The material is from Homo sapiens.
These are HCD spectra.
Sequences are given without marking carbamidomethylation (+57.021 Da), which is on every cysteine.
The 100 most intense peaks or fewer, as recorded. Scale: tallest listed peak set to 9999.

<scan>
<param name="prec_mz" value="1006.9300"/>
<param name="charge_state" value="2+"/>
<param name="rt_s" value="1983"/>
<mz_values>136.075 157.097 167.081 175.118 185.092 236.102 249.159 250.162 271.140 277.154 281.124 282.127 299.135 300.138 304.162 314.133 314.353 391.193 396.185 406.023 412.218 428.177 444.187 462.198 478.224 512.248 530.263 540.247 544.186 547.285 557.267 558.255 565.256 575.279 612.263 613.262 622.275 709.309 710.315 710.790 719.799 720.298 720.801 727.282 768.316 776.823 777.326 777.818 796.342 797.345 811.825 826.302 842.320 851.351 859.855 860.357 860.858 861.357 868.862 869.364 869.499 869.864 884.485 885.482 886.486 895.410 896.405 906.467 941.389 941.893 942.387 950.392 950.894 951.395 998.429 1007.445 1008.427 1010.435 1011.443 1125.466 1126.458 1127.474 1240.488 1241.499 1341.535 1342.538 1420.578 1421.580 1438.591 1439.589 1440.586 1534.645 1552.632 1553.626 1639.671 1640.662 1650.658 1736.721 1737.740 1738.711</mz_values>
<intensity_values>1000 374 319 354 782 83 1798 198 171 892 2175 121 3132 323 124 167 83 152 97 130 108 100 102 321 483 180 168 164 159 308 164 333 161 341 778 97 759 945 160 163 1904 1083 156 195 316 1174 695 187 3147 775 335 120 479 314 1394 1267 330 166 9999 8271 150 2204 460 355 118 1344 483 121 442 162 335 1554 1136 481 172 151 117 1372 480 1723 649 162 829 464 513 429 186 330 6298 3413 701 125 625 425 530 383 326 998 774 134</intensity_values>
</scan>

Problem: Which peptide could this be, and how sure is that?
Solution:
- IYPSNPTDDDVSSGSSSER (90%)

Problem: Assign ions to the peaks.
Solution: 175.12 -> y1+, 304.16 -> y2+, 391.19 -> y3+, 478.22 -> y4+, 565.26 -> y5+, 622.28 -> y6+, 709.31 -> y7+, 796.34 -> y8+, 895.41 -> y9+, 1010.44 -> y10+, 1125.47 -> y11+, 1240.49 -> y12+, 1341.54 -> y13+, 1438.59 -> y14+, 719.80 -> y14++, 1552.63 -> y15+, 776.82 -> y15++, 1639.67 -> y16+, 1736.72 -> y17+, 868.86 -> y17++, 950.39 -> y18++, 277.15 -> b2+, 575.28 -> b5+, 1420.58 -> y14-H2O+, 710.79 -> y14-H2O++, 811.83 -> y16-NH3++, 859.86 -> y17-H2O++, 941.39 -> y18-H2O++, 557.27 -> b5-H2O+, 558.26 -> b5-NH3+, 249.16 -> a2+, 547.29 -> a5+, 998.43 -> prec-NH3++, 157.10 -> int. PS-CO, 167.08 -> int. PS-H2O, 185.09 -> int. PS, 281.12 -> int. PSN-H2O, 299.14 -> int. PSN, 314.13 -> int. PTD, 396.19 -> int. PSNP, 428.18 -> int. NPTD, 462.20 -> int. YPSN, 544.19 -> int. PTDDD, 612.26 -> int. PSNPTD, 136.08 -> imm(Y), 250.16 -> a2+ 13C, 282.13 -> int. PSN-H2O 13C, 300.14 -> int. PSN 13C, 613.26 -> int. PSNPTD 13C, 710.32 -> y7+ 13C, 720.30 -> y14++ 13C, 720.80 -> y14++ 13C2, 777.33 -> y15++ 13C, 797.35 -> y8+ 13C, 860.36 -> y17-H2O++ 13C, 860.86 -> y17-H2O++ 13C2, 861.36 -> y17-H2O++ 13C3, 869.36 -> y17++ 13C, 869.86 -> y17++ 13C2, 941.89 -> y18-H2O++ 13C, 942.39 -> y18-H2O++ 13C2, 950.89 -> y18++ 13C, 951.40 -> y18++ 13C2, 1011.44 -> y10+ 13C, 1241.50 -> y12+ 13C, 1342.54 -> y13+ 13C, 1439.59 -> y14+ 13C, 1440.59 -> y14+ 13C2, 1553.63 -> y15+ 13C, 1640.66 -> y16+ 13C